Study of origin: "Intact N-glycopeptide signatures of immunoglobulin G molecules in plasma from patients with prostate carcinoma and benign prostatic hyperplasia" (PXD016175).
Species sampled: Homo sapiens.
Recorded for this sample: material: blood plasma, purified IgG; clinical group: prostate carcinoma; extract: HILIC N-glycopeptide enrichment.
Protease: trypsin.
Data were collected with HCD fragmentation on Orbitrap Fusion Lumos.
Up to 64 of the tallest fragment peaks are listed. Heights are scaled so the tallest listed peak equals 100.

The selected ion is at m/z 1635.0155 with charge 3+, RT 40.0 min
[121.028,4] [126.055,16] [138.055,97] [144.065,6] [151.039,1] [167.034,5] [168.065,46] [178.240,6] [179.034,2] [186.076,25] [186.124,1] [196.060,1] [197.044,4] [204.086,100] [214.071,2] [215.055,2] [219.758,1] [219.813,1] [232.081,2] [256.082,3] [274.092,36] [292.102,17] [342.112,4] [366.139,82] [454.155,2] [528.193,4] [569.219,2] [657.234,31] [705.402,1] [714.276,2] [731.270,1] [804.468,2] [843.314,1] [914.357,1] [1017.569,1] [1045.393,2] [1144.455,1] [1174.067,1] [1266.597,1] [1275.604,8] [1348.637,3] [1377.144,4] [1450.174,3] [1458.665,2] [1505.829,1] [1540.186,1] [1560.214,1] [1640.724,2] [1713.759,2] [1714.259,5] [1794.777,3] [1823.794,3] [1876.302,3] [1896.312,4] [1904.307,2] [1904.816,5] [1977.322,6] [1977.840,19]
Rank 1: LAGKPTHVN(HexNAc5Hex5Fuc1NeuAc2)VSVVMAEVDGTC(cam)Y via the M+2 peak (90%)
Intensity explained: 81%
Cleavages seen: 9 of 21
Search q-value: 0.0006
From protein: Isoform 1 of Immunoglobulin heavy constant alpha 1 (IGHA1, P01876-1)
Position in protein: 332-353
Precursor neutral mass: 4902.025 Da (M+2 peak)
Order not shown by the fragments: L1-H7, N9-V10, S11-V12, V17-T20, C21-Y22
Fragment assignments:
- ox HexNAc, 204.086
- ox HexNAc fragment, 138.055
- ox HexHexNAc, 366.139
- ox HexNAc-2H2O, 168.065
- ox NeuAc-H2O, 274.092
- ox HexHexNAcNeuAc, 657.234
- ox HexNAc-H2O, 186.076
- ox NeuAc, 292.102
- Y1^2+, 1275.604
- ox HexNAc fragment, 144.065
- y2, 342.112
- Y2^2+, 1377.144
- ox Hex2HexNAc, 528.193
- Y1+Fuc^2+, 1348.637
- Y2+Fuc^2+, 1450.174
- b8, 804.468
- y6, 714.276
- y9, 1045.393
- y7, 843.314
- Y0^2+, 1174.067
- int GK, 186.124
- y10, 1144.455
- b10, 1017.569
- b7, 705.402
- y8, 914.357